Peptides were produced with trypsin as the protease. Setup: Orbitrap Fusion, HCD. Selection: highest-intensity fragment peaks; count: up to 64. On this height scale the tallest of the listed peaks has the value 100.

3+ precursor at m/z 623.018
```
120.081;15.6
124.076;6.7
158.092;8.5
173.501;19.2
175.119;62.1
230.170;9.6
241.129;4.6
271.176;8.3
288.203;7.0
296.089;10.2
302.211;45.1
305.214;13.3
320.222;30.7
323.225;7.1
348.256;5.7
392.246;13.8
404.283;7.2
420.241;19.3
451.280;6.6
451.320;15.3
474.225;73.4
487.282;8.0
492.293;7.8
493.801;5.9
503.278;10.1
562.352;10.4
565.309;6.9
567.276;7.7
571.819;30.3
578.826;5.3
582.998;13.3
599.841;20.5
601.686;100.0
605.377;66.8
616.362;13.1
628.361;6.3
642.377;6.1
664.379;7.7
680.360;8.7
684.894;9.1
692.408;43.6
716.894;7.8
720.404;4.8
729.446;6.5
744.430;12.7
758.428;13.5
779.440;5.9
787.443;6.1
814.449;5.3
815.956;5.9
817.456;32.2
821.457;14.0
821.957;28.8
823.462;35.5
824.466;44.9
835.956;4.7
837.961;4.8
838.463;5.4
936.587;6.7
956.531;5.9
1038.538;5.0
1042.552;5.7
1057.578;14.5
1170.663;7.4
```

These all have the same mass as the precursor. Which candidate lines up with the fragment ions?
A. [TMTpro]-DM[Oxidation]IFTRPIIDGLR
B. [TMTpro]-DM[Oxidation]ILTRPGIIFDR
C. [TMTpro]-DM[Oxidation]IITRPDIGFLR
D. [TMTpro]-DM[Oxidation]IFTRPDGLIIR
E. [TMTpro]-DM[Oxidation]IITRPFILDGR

Chosen: C ([TMTpro]-DM[Oxidation]IITRPDIGFLR). b and y ion matches: 6 for A, 7 for B, 11 for C, 6 for D and 7 for E.

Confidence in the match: 0.99
Peak labels:
| m/z | ion |
|---|---|
| 601.686 | precursor-CH4SO+++ |
| 605.377 | y5 |
| 175.119 | y1 |
| 817.456 | y7 |
| 420.241 | b1 |
| 120.081 | imm(F) |
| 1057.578 | y9-NH3 |
| 392.246 | a1 |
| 305.214 | whole tag |
| 616.362 | b3-CH4SO |
| 503.278 | b2-CH4SO |
| 680.360 | b3 |
| 158.092 | y1-NH3 |
| 271.176 | y2-NH3 |
| 487.282 | y8++ |
| 492.293 | y4 |
| 716.894 | b10++ |
| 567.276 | b2 |
| 1170.663 | y10-NH3 |
| 288.203 | y2 |
| 729.446 | b4-CH4SO |
| 642.377 | y11-NH3++ |
| 956.531 | y8-NH3 |
| 838.463 | b12-NH3++ |
| 720.404 | y6 |
| 837.961 | b12-H2O++ |